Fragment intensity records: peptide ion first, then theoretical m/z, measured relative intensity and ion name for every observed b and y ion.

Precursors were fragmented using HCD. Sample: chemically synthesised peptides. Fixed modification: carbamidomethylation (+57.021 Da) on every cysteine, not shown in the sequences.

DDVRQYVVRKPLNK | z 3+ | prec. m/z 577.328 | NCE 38
131.08 42 y2^2
147.11 100 y1
231.06 31 b2
243.62 3 b4^2
261.16 70 y2
307.65 10 b5^2
330.13 7 b3
374.24 5 y3
389.18 5 b6^2
438.71 3 b7^2
471.29 20 y4
486.23 27 b4
558.85 6 y9^2
566.30 36 b9^2
599.39 5 y5
614.29 39 b5
622.88 5 y10^2
630.35 51 b10^2
678.87 26 b11^2
735.41 53 b12^2
755.49 4 y6
777.35 37 b6
792.44 53 b13^2
854.56 9 y7
876.42 15 b7
953.63 3 y8
975.49 10 b8
1131.59 7 b9

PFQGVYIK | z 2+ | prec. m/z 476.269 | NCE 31
147.11 64 y1
245.13 58 b2
260.20 26 y2
373.19 30 b3
423.26 33 y3
427.74 7 y7^2
430.21 18 b4
522.33 4 y4
529.28 27 b5
579.35 58 y5
692.34 27 b6
707.41 80 y6
805.42 2 b7
854.48 100 y7

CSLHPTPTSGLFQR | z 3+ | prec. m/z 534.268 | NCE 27
175.12 7 y1
225.63 8 y3^2
248.07 8 b2
282.17 11 y4^2
298.14 6 b5^2
303.18 15 y2
310.68 3 y5^2
348.66 47 b6^2
354.20 13 y6^2
397.19 9 b7^2
447.71 20 b8^2
450.25 89 y3
453.25 87 y8^2
491.23 3 b9^2
498.21 46 b4
503.77 3 y9^2
519.74 7 b10^2
552.30 10 y10^2
563.33 24 y4
576.28 3 b11^2
595.27 4 b5
620.35 61 y5
620.83 4 y11^2
677.37 9 y12^2
696.31 58 b6
707.38 100 y6
720.88 7 y13^2
808.43 29 y7
894.41 11 b8
905.48 56 y8
981.45 4 b9
1038.47 21 b10
1103.58 5 y10
1151.55 3 b11

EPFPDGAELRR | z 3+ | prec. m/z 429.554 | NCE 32
175.12 17 y1
222.66 10 y3^2
227.10 1 b2
322.70 1 y5^2
331.22 1 y2
351.21 85 y6^2
408.72 46 y7^2
444.30 3 y3
457.25 100 y8^2
530.78 29 y9^2
573.35 1 y4
579.31 1 y10^2
644.38 1 y5
701.41 3 y6
816.43 3 y7
913.48 1 y8

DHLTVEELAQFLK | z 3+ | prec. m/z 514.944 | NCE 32
147.11 28 y1
253.09 31 b2
260.20 26 y2
366.18 30 b3
407.27 21 y3
467.22 39 b4
535.32 25 y4
566.29 22 b5
606.36 100 y5
695.34 39 b6
719.45 27 y6
824.38 61 b7
848.49 25 y7
937.46 8 b8

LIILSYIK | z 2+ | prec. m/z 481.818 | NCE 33
147.11 9 y1
227.18 50 b2
260.20 11 y2
340.26 6 b3
368.73 1 y6^2
423.26 7 y3
510.29 25 y4
623.38 34 y5
736.46 100 y6
849.54 11 y7

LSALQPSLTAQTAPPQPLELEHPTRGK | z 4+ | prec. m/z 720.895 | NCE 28
147.11 4 y1
201.12 5 b2
272.16 7 b3
313.18 3 y8^3
385.24 7 b4
469.26 2 y8^2
513.30 12 b5
533.63 22 y14^3
557.31 2 y15^3
558.34 8 y5
638.85 6 y11^2
695.39 5 y6
751.41 13 y13^2
790.09 3 y22^3
799.94 100 y14^2
835.45 11 y15^2
885.98 5 y16^2
937.52 2 y8
985.53 1 y18^2
1066.56 2 y9
1276.70 7 y11
1501.81 2 y13

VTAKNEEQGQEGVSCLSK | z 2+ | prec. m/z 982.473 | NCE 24
147.11 9 y1
234.14 27 y2
347.23 19 y3
400.26 26 b4
507.26 26 y4
514.30 32 b5
594.29 85 y5
643.34 33 b6
685.83 8 b13^2
693.36 9 y6
750.38 57 y7
772.38 43 b7
846.90 51 y15^2
865.90 9 b16^2
879.42 29 y8
882.42 100 y16^2
900.44 38 b8
909.42 16 b17^2
932.94 30 y17^2
957.46 12 b9
1007.48 10 y9
1064.50 55 y10
1085.52 26 b10
1192.56 38 y11
1214.56 33 b11
1271.59 8 b12
1321.61 34 y12
1370.65 41 b13
1450.65 20 y13
1457.69 10 b14
1564.69 58 y14
1617.72 6 b15
1730.80 7 b16

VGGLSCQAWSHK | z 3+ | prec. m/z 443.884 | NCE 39
147.11 74 y1
157.10 42 b2
214.12 23 b3
284.17 85 y2
327.20 11 b4
371.20 100 y3
458.71 11 y7^2
502.22 23 y8^2
557.28 58 y4
628.32 68 y5
756.38 27 y6
916.41 30 y7
1003.44 39 y8

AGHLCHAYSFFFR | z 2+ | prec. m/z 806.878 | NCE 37
175.12 39 y1
266.12 100 b3
322.19 4 y2
379.21 16 b4
469.26 3 y3
539.24 10 b5
676.30 4 b6
703.36 16 y5
742.85 4 y11^2
747.34 4 b7
771.36 5 y12^2
866.42 26 y6
937.46 42 y7
1074.52 43 y8
1234.55 54 y9
1347.63 24 y10

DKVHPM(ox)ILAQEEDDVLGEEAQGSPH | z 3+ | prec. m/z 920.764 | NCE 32
156.08 69 y1
244.13 5 b2
253.13 100 y2
340.16 9 y3
397.18 29 y4
475.76 8 b8^2
480.26 35 b4
511.28 8 b9^2
525.24 10 y5
575.31 6 b10^2
596.28 21 y6
639.83 16 b11^2
704.35 14 b12^2
724.34 7 b6
725.32 13 y7
761.86 6 b13^2
819.38 65 b14^2
837.43 16 b7
854.36 11 y8
868.91 16 b15^2
911.39 98 y9
950.51 20 b8
1021.55 22 b9
1024.47 56 y10
1149.61 15 b10
1238.56 10 y12
1278.65 7 b11

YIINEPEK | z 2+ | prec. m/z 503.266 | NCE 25
147.11 2 y1
277.15 26 b2
365.19 2 y6^2
373.21 9 y3
390.24 2 b3
421.73 2 y7^2
502.25 2 y4
616.29 17 y5
633.32 1 b5
729.38 100 y6
730.38 11 b6
842.46 11 y7

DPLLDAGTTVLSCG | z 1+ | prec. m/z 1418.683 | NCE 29
213.09 6 b2
236.07 8 y2
323.10 11 y3
326.17 60 b3
436.19 19 y4
439.26 94 b4
535.25 6 y5
554.28 64 b5
625.32 100 b6
636.30 7 y6
682.34 65 b7
783.39 76 b8
794.37 11 y8
865.41 14 y9
884.44 51 b9
983.50 82 b10
1096.59 46 b11
1183.62 16 b12